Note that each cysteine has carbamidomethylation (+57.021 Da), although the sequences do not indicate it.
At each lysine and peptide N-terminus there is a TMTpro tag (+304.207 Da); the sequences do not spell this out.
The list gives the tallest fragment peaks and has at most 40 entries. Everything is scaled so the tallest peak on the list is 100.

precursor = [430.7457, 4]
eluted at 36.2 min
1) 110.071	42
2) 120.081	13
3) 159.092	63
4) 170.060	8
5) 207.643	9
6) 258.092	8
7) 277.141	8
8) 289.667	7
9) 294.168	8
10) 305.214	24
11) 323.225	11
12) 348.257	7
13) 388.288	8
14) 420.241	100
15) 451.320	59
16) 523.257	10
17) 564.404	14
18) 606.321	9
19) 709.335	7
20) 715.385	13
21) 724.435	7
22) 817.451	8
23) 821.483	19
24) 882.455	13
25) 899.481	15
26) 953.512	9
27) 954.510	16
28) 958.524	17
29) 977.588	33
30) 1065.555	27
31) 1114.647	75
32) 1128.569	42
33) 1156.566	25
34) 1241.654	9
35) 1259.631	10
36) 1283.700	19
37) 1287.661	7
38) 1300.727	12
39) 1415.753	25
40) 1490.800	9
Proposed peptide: DWHRPCLK
Probability correct: 0.99
Modifications: only the fixed ones | Formula: C65[13C]14H124N18[15N]4O18S | Monoisotopic mass: 1718.9536 Da | Mass error: +0.1 ppm | Precursor neutral mass: 1718.954 Da | Stretches of unproven order: none
Identified fragments:
110.071,H immonium
159.092,W immonium
258.092,internal-PC
294.168,internal-HR
305.214,whole tag
420.241,b1
451.320,y1
564.404,y2
606.321,b2
715.385,a3
724.435,y3
821.483,y4
882.455,b4-17
899.481,b4
977.588,y5
1114.647,y6
1128.569,a6
1156.566,b6
1283.700,y7-17
1300.727,y7

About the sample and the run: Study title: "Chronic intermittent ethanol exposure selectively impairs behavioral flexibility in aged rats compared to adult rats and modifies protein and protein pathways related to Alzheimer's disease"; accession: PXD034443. The sample analysed here came from Rattus norvegicus. Experimental condition: material: hippocampus; time: aged (70 weeks old at start); tmt mix: ethanol gavage and water gavage rats; fraction: 12. Cleaved with trypsin. MS instrument: Q Exactive HF.